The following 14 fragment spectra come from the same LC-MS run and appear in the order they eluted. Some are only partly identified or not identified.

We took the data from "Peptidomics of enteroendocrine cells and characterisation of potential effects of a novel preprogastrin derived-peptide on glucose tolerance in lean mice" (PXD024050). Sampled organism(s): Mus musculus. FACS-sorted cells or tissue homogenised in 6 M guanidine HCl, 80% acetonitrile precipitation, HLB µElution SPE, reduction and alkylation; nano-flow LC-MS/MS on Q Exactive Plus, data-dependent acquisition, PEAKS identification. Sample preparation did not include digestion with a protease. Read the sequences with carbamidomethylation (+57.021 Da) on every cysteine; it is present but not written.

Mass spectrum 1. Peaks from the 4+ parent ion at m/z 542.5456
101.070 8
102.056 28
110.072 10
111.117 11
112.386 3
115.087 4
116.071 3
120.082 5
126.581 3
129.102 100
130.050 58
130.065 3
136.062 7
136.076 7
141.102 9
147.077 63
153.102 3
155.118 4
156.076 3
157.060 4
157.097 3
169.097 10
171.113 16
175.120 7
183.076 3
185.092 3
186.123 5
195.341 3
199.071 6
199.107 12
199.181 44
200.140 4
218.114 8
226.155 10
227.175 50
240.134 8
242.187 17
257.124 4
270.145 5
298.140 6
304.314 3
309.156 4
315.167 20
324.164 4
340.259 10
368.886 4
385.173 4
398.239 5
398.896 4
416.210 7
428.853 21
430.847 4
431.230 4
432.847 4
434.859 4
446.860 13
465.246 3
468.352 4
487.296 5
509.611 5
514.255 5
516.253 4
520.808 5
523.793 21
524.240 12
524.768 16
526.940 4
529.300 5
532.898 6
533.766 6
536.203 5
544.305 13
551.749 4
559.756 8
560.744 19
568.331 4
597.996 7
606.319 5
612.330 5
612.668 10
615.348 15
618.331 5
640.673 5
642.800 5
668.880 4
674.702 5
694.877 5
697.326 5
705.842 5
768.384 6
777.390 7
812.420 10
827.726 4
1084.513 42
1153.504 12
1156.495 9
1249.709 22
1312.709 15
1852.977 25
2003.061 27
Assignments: 147.077 -> y(1), 130.050 -> y(1)-NH3, 227.175 -> b(2), 199.181 -> a(2), 102.056 -> imm. E, 2003.061 -> b(19)-H2O, 1852.977 -> b(17), 1249.709 -> b(11), 315.167 -> y(3), 615.348 -> y(6), 544.305 -> y(5), 812.420 -> b(15)++, 340.259 -> b(3), 218.114 -> y(2), 101.070 -> imm. Q, 416.210 -> y(4), 298.140 -> y(3)-NH3, 398.239 -> internal AKTP, 270.145 -> internal TPA, 618.331 -> b(17)+++, 668.880 -> b(12)++, 468.352 -> b(4)
ID: ILLKPKPSQEDSSEAKTPAQ [near certain, 99%]
Explained intensity: 40% | Bond coverage: 11 of 19 | Neutral mass: 2166.153 Da

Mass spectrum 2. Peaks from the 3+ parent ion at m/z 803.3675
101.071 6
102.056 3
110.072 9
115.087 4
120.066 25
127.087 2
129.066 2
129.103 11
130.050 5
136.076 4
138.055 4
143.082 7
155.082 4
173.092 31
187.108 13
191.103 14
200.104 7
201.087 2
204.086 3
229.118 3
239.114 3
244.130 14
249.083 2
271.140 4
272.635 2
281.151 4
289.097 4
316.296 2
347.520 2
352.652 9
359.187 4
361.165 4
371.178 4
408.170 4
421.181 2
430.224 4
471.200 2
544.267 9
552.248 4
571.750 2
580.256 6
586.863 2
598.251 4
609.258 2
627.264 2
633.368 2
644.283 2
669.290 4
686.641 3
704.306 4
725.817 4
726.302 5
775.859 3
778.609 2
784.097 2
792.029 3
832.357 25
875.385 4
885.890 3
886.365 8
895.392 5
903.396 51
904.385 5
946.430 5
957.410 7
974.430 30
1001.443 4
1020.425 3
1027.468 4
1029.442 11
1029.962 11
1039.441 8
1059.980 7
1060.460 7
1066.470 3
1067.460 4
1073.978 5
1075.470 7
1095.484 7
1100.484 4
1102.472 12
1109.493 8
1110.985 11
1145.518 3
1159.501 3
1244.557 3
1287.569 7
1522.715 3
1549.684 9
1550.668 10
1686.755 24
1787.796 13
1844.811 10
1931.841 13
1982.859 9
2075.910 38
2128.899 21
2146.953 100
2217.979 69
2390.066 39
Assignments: 2146.953 -> b(21), 2217.979 -> b(22), 903.396 -> b(8), 2075.910 -> b(20), 173.092 -> y(2)-H2O, 974.430 -> b(9), 832.357 -> b(7), 120.066 -> y(1), 1686.755 -> b(15), 2128.899 -> b(21)-H2O, 191.103 -> y(2), 244.130 -> y(3)-H2O, 1931.841 -> b(18), 1787.796 -> b(16), 1102.472 -> b(10), 1029.442 -> b(20)-H2O++, 1029.962 -> b(20)-NH3++, 1844.811 -> b(17), 544.267 -> b(5), 1549.684 -> b(14), 110.072 -> imm. H, 352.652 -> b(6)++, 1109.493 -> b(22)++, 886.365 -> b(8)-NH3, 957.410 -> b(9)-NH3, 1287.569 -> b(12), 143.082 -> internal AA, 200.104 -> internal QA, 101.071 -> imm. Q, 580.256 -> b(11)++, 946.430 -> a(9), 1073.978 -> b(21)++, 725.817 -> b(13)++, 1001.443 -> b(19)-NH3++, 359.187 -> b(3), 115.087 -> internal AA-CO, 430.224 -> b(4), 1100.484 -> b(22)-H2O++, 136.076 -> imm. Y, 289.097 -> internal CQ, 408.170 -> b(7)-NH3++, 704.306 -> b(6), 271.140 -> internal QAA, 885.890 -> b(16)-NH3++, 102.056 -> y(1)-H2O, 1159.501 -> b(11), 239.114 -> internal HT, 571.750 -> b(11)-NH3++, 644.283 -> b(12)++, 129.066 -> internal GA, 272.635 -> b(5)++
ID: RAMANCQAAQGQYVHTGSSGAAAT [near certain, 99%]
Explained intensity: 73% | Bond coverage: 20 of 23 | Neutral mass: 2407.081 Da

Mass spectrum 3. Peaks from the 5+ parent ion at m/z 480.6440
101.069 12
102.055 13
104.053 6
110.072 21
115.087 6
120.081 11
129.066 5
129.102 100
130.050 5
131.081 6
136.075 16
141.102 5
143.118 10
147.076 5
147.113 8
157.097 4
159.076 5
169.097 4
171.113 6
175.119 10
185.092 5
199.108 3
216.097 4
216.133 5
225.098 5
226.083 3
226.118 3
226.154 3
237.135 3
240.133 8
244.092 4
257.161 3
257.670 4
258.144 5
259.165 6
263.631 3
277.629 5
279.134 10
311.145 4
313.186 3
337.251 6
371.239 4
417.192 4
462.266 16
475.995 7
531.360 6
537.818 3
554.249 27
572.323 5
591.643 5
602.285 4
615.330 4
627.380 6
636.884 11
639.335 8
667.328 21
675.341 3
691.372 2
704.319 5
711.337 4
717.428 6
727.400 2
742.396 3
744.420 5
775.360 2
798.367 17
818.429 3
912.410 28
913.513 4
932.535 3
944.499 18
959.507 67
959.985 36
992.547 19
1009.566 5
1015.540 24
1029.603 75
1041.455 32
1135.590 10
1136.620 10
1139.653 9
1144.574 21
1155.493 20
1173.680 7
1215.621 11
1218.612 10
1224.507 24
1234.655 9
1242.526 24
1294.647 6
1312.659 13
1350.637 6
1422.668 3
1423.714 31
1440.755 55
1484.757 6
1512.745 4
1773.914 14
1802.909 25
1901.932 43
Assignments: 129.102 -> y(1)-H2O, 1029.603 -> y(9), 1041.455 -> b(8), 912.410 -> b(7), 554.249 -> b(4), 1242.526 -> b(10), 1224.507 -> b(10)-H2O, 667.328 -> b(5), 110.072 -> imm. H, 1155.493 -> b(9), 798.367 -> b(6), 102.055 -> imm. E, 1139.653 -> y(10)-H2O, 639.335 -> a(5), 147.113 -> y(1), 717.428 -> y(6), 104.053 -> imm. M, 531.360 -> y(4), 258.144 -> y(2)-NH3, 277.629 -> b(4)++, 216.133 -> y(5)+++, 417.192 -> b(3), 257.670 -> y(4)-NH3++, 932.535 -> y(8), 313.186 -> internal PSK, 257.161 -> y(2)-H2O
ID: RMEHIMNENSQPSKADKKQK [near certain, 99%]
Explained intensity: 39% | Bond coverage: 14 of 19 | Neutral mass: 2398.184 Da

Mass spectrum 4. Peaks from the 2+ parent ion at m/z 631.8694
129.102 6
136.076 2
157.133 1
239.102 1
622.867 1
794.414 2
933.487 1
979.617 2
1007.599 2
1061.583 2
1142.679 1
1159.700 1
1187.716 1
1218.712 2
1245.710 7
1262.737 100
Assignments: 1262.737 -> parent, 1007.599 -> b(9)-NH3, 1061.583 -> y(9)-NH3, 136.076 -> imm. Y, 794.414 -> y(7), 1159.700 -> a(10), 622.867 -> parent-H2O++, 157.133 -> a(2), 933.487 -> y(8)-NH3, 239.102 -> y(2), 1187.716 -> b(10)
ID: ALKRQGRTLYG [very likely, 90%]
Explained intensity: 86% | Bond coverage: 3 of 10 | Neutral mass: 1261.724 Da

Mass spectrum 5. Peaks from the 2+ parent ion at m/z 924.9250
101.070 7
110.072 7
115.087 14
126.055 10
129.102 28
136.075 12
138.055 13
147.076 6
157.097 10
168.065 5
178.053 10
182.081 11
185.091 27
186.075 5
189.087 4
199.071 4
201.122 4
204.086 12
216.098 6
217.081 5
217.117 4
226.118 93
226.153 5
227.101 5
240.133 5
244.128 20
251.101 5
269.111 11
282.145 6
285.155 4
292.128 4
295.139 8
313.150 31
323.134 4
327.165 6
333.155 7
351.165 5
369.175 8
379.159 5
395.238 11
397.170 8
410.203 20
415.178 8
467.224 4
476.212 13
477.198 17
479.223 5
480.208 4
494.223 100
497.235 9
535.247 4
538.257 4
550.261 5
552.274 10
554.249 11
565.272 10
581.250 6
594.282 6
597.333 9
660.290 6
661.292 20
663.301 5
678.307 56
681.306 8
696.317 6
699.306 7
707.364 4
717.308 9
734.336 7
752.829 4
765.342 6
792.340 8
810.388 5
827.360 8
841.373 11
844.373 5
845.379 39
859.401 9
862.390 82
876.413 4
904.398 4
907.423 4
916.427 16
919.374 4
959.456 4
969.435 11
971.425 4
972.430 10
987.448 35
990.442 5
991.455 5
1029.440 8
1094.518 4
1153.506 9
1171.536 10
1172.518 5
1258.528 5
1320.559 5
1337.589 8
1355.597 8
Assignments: 494.223 -> y(4), 226.118 -> internal PQ, 862.390 -> y(8), 678.307 -> y(6), 845.379 -> y(8)-NH3, 987.448 -> b(10), 313.150 -> internal SPQ, 185.091 -> internal PS, 661.292 -> internal PQGSYQ, 410.203 -> internal PSPQ, 477.198 -> y(4)-NH3, 115.087 -> a(2), 476.212 -> y(4)-H2O, 136.075 -> imm. Y, 841.373 -> b(9)-H2O, 269.111 -> y(2), 969.435 -> b(10)-H2O, 182.081 -> y(1), 157.097 -> internal PS-CO, 972.430 -> y(9)-H2O, 552.274 -> b(6), 1171.536 -> b(12), 497.235 -> internal PSPQS, 1153.506 -> y(10), 859.401 -> b(9), 295.139 -> internal SPQ-H2O, 1337.589 -> b(14)-H2O, 1355.597 -> b(14), 369.175 -> internal PSPS, 397.170 -> y(3), 101.070 -> imm. Q, 594.282 -> internal PSPSPQ, 660.290 -> y(6)-H2O, 216.098 -> internal QS, 327.165 -> b(4), 282.145 -> internal PSP, 765.342 -> y(7), 581.250 -> y(5), 240.133 -> b(3), 379.159 -> y(3)-H2O, 990.442 -> y(9), 844.373 -> y(8)-H2O, 251.101 -> y(2)-H2O, 292.128 -> internal YQ, 959.456 -> a(10), 467.224 -> internal PSPQG, 535.247 -> b(6)-NH3
ID: AAPSPQGSYQPSPSPQSY [near certain, 99%]
Explained intensity: 68% | Bond coverage: 13 of 17 | Neutral mass: 1847.835 Da

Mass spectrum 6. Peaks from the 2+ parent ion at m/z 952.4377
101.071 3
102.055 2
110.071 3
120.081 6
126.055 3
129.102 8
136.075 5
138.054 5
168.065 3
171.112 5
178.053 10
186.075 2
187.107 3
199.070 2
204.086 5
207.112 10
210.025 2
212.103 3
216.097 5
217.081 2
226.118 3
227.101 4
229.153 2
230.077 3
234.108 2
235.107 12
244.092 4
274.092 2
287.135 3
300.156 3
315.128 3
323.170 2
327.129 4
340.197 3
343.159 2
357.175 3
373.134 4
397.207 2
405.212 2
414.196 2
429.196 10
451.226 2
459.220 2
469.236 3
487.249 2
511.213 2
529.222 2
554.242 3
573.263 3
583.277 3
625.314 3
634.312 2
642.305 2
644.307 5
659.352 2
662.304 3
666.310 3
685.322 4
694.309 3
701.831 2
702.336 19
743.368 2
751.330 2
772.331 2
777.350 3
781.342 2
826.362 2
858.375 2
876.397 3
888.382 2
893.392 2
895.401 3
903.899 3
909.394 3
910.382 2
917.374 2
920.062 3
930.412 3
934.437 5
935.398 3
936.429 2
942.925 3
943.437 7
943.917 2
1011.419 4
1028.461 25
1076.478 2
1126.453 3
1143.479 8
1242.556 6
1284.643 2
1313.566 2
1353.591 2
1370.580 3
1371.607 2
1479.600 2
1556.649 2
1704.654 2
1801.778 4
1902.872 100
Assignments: 1028.461 -> y(9), 702.336 -> y(6), 235.107 -> b(2), 207.112 -> a(2), 1143.479 -> y(10), 943.437 -> parent-H2O++, 1242.556 -> y(11), 120.081 -> imm. F, 644.307 -> b(7)-H2O, 216.097 -> y(2)-H2O, 327.129 -> internal DPN, 685.322 -> y(6)-NH3, 244.092 -> internal GEG, 662.304 -> b(7), 357.175 -> internal LGEG, 1126.453 -> y(10)-NH3, 300.156 -> internal LGE, 469.236 -> internal PNKE, 573.263 -> b(6)-H2O, 340.197 -> internal PNK, 876.397 -> b(9), 315.128 -> internal GEGA, 583.277 -> internal PNKEN, 217.081 -> y(2)-NH3, 343.159 -> internal GAVD, 943.917 -> parent-NH3++, 405.212 -> b(4), 234.108 -> y(2), 102.055 -> y(1)-H2O, 743.368 -> b(8)-H2O, 1353.591 -> y(13)-NH3
ID: SFLGEGAVDPNDPNKENT [very likely, 90%]
Explained intensity: 34% | Bond coverage: 7 of 17 | Neutral mass: 1902.861 Da

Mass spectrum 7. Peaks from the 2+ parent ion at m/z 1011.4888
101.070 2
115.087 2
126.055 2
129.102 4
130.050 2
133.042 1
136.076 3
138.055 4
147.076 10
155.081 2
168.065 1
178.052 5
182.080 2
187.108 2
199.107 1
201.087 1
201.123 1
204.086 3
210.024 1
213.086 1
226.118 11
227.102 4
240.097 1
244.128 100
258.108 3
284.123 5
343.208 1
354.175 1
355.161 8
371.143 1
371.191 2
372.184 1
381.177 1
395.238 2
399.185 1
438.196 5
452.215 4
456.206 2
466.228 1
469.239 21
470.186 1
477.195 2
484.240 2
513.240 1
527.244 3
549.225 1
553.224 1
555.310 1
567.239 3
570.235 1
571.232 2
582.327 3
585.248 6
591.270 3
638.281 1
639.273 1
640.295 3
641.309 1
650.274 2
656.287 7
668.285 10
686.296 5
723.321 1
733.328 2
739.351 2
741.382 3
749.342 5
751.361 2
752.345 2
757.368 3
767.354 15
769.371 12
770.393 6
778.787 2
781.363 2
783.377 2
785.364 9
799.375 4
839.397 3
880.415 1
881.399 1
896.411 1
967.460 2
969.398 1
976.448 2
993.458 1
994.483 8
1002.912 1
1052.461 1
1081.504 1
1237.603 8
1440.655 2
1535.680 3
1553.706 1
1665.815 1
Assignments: 244.128 -> y(2), 469.239 -> y(4), 767.354 -> b(8)-H2O, 226.118 -> y(2)-H2O, 147.076 -> y(1), 668.285 -> b(7)-H2O, 785.364 -> b(8), 1237.603 -> y(11), 355.161 -> b(4), 656.287 -> internal PATEQE, 585.248 -> b(6), 284.123 -> b(3), 686.296 -> b(7), 438.196 -> b(5)-H2O, 227.102 -> y(2)-NH3, 452.215 -> y(4)-NH3, 567.239 -> b(6)-H2O, 582.327 -> y(5), 527.244 -> internal PATEQ, 757.368 -> a(8), 258.108 -> internal EQ, 101.070 -> imm. Q, 130.050 -> y(1)-NH3, 1440.655 -> b(14), 155.081 -> b(2), 371.191 -> internal QEL, 456.206 -> b(5), 399.185 -> internal PATE, 240.097 -> internal EQ-H2O, 372.184 -> y(3), 201.123 -> internal TV, 201.087 -> internal EA, 354.175 -> y(3)-H2O
ID: PGEATETVPATEQELPQPQ [near certain, 99%]
Explained intensity: 66% | Bond coverage: 12 of 18 | Neutral mass: 2020.963 Da

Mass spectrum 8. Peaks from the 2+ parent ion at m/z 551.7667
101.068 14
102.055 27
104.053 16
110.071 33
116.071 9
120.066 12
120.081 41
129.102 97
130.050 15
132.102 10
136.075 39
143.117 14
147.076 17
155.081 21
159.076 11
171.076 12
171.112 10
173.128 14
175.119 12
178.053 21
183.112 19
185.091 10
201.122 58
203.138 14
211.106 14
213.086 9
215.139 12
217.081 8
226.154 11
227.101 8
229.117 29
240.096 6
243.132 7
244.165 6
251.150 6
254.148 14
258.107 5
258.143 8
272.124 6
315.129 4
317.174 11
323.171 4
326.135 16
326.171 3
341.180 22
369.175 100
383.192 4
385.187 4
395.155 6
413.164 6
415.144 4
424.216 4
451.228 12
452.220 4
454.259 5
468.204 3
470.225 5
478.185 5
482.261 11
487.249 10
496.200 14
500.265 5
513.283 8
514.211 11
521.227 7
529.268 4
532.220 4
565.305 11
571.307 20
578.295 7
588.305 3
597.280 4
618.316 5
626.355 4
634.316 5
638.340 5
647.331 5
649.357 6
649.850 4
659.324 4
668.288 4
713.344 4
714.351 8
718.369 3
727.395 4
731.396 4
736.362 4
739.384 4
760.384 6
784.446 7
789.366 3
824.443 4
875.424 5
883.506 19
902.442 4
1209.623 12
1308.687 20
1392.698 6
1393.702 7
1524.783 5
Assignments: 201.122 -> a(2), 229.117 -> b(2), 102.055 -> a(1), 571.307 -> y(6), 326.135 -> b(3)-H2O, 211.106 -> b(2)-H2O, 203.138 -> y(2), 514.211 -> b(5)-H2O, 413.164 -> b(4)-H2O, 532.220 -> b(5), 668.288 -> b(7)-H2O
ID: EVDSTPGVDLA [likely, 70%]
Neutral mass: 1101.519 Da

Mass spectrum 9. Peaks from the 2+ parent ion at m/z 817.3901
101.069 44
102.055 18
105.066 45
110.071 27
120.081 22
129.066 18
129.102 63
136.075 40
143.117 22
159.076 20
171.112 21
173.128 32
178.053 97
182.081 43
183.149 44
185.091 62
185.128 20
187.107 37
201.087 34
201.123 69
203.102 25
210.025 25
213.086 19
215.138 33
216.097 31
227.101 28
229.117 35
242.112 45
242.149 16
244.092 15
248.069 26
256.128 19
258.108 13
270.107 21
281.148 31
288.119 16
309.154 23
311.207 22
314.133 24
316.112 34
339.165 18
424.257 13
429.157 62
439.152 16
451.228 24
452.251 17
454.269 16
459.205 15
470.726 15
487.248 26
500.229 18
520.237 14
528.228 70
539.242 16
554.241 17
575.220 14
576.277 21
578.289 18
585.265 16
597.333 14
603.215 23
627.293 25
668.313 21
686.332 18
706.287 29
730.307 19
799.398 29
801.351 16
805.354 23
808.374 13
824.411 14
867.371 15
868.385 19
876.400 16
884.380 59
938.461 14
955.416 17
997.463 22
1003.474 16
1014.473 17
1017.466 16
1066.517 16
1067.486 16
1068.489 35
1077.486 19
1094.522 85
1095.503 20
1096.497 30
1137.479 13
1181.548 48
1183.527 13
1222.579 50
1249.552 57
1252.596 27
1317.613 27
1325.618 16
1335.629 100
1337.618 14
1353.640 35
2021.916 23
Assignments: 1335.629 -> b(13)-H2O, 185.091 -> b(2), 1181.548 -> b(11), 242.112 -> b(3), 101.069 -> imm. Q, 182.081 -> y(1), 136.075 -> imm. Y, 1353.640 -> b(13), 281.148 -> y(2), 1252.596 -> b(12), 270.107 -> internal DAT-H2O, 668.313 -> b(7), 1095.503 -> y(9), 1077.486 -> y(9)-H2O, 102.055 -> imm. E, 339.165 -> b(4), 452.251 -> b(5), 288.119 -> internal DAT, 539.242 -> y(9)-H2O++, 1066.517 -> b(10), 824.411 -> b(8), 938.461 -> b(9), 424.257 -> a(5), 808.374 -> parent-H2O++
ID: (ac)-AAGPISERNQDATVY [very likely, 90%]
Explained intensity: 25% | Bond coverage: 13 of 14 | Neutral mass: 1632.766 Da

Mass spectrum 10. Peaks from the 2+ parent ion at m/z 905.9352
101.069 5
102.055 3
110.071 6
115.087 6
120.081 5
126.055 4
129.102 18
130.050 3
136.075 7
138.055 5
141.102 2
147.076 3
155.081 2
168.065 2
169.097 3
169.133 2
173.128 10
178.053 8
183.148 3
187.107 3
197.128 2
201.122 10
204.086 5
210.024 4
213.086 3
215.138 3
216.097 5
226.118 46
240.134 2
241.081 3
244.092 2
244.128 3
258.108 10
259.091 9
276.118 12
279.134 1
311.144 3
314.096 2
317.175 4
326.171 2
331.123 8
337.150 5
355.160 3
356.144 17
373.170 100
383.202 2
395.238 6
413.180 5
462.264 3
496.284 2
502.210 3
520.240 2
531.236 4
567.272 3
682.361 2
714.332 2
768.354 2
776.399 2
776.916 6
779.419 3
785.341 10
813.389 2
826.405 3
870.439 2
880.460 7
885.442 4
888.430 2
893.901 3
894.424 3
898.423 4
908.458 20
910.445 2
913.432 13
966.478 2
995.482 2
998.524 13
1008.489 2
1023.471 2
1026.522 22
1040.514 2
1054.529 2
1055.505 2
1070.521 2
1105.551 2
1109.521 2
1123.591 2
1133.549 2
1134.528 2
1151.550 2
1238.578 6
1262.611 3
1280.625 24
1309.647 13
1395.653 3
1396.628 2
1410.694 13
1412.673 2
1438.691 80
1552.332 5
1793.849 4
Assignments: none made
ID: not identified
Neutral mass: 1809.856 Da

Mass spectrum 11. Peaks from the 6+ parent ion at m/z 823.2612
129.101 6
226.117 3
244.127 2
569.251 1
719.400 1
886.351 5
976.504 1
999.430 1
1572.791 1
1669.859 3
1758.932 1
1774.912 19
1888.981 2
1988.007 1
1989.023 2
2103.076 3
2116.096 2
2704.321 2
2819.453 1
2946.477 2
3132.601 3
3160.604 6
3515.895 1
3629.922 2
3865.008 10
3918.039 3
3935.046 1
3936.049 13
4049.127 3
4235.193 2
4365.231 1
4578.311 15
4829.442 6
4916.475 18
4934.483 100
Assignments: none made
ID: unidentified
Neutral mass: 4933.524 Da

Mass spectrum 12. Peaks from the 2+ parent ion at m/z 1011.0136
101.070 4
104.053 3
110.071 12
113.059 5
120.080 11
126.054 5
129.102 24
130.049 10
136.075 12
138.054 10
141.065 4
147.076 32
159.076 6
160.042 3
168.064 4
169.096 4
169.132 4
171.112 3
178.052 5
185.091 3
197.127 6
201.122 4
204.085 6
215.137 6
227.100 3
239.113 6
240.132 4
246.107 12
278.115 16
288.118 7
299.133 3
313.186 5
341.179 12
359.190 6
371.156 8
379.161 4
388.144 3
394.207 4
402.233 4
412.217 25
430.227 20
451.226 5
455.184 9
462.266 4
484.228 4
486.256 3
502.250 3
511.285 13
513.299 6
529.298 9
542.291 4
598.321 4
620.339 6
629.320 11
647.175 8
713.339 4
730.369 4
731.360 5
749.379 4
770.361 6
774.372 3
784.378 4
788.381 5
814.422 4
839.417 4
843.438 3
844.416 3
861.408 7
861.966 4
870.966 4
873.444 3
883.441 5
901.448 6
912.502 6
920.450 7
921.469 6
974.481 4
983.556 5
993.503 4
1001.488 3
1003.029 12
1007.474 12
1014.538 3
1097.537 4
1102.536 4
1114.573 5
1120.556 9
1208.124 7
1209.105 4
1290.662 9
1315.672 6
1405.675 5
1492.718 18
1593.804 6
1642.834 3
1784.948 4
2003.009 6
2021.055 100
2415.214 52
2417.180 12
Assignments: 147.076 -> y(1), 412.217 -> b(5)-H2O, 430.227 -> b(5), 1492.718 -> y(14), 278.115 -> y(2), 511.285 -> b(6)-H2O, 341.179 -> b(4)-H2O, 1007.474 -> y(9), 246.107 -> b(3), 130.049 -> y(1)-NH3, 1290.662 -> y(12), 1120.556 -> y(10), 529.298 -> b(6), 920.450 -> y(8), 770.361 -> b(9)-H2O, 901.448 -> b(10), 620.339 -> y(5), 359.190 -> b(4), 788.381 -> b(9), 883.441 -> b(10)-H2O, 1405.675 -> y(13), 731.360 -> b(8), 101.070 -> imm. Q, 402.233 -> a(5), 749.379 -> y(6), 713.339 -> b(8)-H2O, 1102.536 -> y(10)-H2O, 379.161 -> y(3), 598.321 -> b(7)-H2O, 388.144 -> internal SGNE, 1014.538 -> b(11), 1642.834 -> b(17), 104.053 -> imm. M
ID: SGTLAVSDGLLSGNEKITMQ [near certain, 99%]
Explained intensity: 35% | Bond coverage: 15 of 19 | Neutral mass: 2020.013 Da

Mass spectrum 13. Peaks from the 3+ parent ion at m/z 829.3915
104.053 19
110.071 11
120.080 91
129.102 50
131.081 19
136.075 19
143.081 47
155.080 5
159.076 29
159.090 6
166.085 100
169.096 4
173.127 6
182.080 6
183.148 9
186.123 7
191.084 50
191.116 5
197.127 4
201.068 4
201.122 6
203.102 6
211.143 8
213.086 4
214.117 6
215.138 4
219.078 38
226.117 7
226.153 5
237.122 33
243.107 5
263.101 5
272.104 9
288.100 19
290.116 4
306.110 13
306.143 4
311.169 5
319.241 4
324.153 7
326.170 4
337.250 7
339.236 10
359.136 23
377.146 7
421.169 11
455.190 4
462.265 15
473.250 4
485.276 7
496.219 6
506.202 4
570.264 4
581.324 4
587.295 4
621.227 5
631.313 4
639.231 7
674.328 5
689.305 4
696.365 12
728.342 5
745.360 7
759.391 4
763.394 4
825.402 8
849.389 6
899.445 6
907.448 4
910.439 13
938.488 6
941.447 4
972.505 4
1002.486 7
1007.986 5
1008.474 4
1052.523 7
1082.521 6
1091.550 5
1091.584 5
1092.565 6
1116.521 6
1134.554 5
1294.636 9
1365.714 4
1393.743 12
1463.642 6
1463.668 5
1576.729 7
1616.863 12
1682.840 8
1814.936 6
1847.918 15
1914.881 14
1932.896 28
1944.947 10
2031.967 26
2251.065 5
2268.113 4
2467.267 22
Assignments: 166.085 -> y(1), 120.080 -> imm. F, 191.084 -> a(2), 219.078 -> b(2), 237.122 -> y(2), 159.076 -> internal SA, 1932.896 -> b(17), 2031.967 -> b(18), 359.136 -> b(4)-H2O, 131.081 -> internal SA-CO, 104.053 -> imm. M, 288.100 -> b(3)-H2O, 1847.918 -> y(16), 1914.881 -> b(17)-H2O, 306.110 -> b(3), 910.439 -> y(8), 696.365 -> internal PLKNQD, 421.169 -> internal SAFD, 339.236 -> internal PLK, 1944.947 -> y(17)-H2O, 272.104 -> internal MSA-H2O, 183.148 -> internal PL-CO, 211.143 -> internal PL, 324.153 -> y(3), 186.123 -> internal NV-CO, 1576.729 -> b(14), 377.146 -> b(4), 1116.521 -> b(20)-H2O++, 214.117 -> internal NV, 1082.521 -> y(19)-NH3++, 1463.642 -> b(13), 263.101 -> internal FD, 1134.554 -> y(20)++, 2251.065 -> y(20)-NH3, 243.107 -> internal NQ, 621.227 -> b(6)-H2O, 326.170 -> internal DPL, 201.068 -> b(2)-H2O, 506.202 -> b(5)-H2O, 473.250 -> internal KNVM, 306.143 -> y(3)-H2O, 290.116 -> internal MSA, 455.190 -> y(4), 213.086 -> internal DP
ID: SMSAFDPLKNQDEINKNVMSAF [near certain, 99%]
Explained intensity: 61% | Bond coverage: 11 of 21 | Neutral mass: 2485.153 Da

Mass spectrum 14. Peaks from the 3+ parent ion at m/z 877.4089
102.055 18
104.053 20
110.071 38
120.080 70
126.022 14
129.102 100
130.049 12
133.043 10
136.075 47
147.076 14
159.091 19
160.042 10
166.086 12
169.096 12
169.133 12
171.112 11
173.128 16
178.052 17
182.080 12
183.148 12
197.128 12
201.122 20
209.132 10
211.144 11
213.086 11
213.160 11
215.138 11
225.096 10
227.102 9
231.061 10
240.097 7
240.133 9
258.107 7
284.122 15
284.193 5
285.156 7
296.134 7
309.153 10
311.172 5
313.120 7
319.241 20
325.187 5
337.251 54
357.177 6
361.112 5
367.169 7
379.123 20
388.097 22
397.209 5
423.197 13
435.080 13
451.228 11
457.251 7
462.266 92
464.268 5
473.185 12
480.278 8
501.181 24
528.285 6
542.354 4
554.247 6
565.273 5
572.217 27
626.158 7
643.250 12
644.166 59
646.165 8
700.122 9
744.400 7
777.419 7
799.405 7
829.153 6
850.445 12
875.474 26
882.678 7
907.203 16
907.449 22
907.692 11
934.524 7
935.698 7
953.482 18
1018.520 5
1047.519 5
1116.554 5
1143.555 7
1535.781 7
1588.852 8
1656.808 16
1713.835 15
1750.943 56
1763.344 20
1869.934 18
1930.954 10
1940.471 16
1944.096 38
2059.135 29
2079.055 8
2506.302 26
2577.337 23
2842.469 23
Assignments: none made
ID: no confident match
Neutral mass: 2629.205 Da